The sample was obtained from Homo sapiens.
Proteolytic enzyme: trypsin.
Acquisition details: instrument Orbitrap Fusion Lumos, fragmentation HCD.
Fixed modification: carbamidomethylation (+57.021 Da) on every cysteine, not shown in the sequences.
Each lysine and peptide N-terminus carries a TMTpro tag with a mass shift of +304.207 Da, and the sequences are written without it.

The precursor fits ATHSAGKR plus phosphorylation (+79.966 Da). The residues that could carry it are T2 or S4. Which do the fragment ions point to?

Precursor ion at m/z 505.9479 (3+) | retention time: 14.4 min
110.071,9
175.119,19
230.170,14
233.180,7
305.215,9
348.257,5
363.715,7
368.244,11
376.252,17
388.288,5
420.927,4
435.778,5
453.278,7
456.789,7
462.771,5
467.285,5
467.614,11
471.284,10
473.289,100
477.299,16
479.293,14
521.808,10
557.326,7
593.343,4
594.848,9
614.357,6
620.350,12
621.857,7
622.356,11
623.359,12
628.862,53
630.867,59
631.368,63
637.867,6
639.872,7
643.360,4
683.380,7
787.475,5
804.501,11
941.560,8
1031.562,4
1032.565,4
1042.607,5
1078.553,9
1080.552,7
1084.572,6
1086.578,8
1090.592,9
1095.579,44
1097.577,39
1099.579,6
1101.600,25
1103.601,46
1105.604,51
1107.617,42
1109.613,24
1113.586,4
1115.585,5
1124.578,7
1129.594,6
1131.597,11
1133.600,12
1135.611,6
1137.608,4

The fragment evidence, b2+ at 477.299 and b3+ at 614.357, agrees with S4 but not with T2. S4 is the modified position, so the peptide reads ATHS[Phospho]AGKR.

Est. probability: 99%
What each peak is: imm(H) at 110.071, y1+ at 175.119, intact tag at 305.215, a1+ at 348.257, y4++ at 368.244, b1+ at 376.252, y6-H3PO4++ at 471.284, precursor-H3PO4+++ at 473.289, b2+ at 477.299, y7-H3PO4++ at 521.808, b3+ at 614.357, b4-H3PO4+ at 683.380, y5-H3PO4+ at 804.501, y6-H3PO4+ at 941.560, y7-H3PO4+ at 1042.607